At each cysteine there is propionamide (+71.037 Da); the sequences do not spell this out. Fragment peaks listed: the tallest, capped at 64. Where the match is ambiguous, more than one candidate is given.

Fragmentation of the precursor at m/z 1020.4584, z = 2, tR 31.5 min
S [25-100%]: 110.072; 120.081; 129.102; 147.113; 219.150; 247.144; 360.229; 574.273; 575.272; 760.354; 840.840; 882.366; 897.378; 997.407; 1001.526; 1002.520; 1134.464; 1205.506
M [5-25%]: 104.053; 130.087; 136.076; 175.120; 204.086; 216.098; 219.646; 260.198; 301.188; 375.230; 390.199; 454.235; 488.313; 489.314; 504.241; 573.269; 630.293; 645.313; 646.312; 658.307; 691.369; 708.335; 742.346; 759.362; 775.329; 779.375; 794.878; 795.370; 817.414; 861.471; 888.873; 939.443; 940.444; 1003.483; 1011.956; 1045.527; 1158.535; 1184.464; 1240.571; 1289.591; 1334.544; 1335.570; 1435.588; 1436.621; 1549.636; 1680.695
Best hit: FVLMNTEAHDCGFNGGEK (very high, 99%)
Monoisotopic mass: 2038.8877 Da
Mass error: +7.1 ppm
Matched intensity: 55%
Bond coverage: 13 of 17
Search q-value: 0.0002
Precursor neutral mass: 2038.902 Da
Residues whose order the peaks leave open: F1-V2, G12-F13, G15-E17
Fragment assignments: 104.053 -> imm. M, 110.072 -> imm. H, 120.081 -> imm. F, 129.102 -> y1-H2O, 130.087 -> y1-NH3, 147.113 -> y1, 216.098 -> internal NT, 219.150 -> a2, 247.144 -> b2, 360.229 -> b3, 390.199 -> y4, 504.241 -> y5, 708.335 -> y7, 775.329 -> y14++, 840.840 -> y15++, 882.366 -> y8, 888.873 -> y16-NH3++, 897.378 -> y16++, 997.407 -> y9, 1134.464 -> y10, 1158.535 -> b10, 1205.506 -> y11, 1334.544 -> y12, 1435.588 -> y13, 1549.636 -> y14, 1680.695 -> y15

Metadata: enzyme=trypsin. The data come from Q Exactive.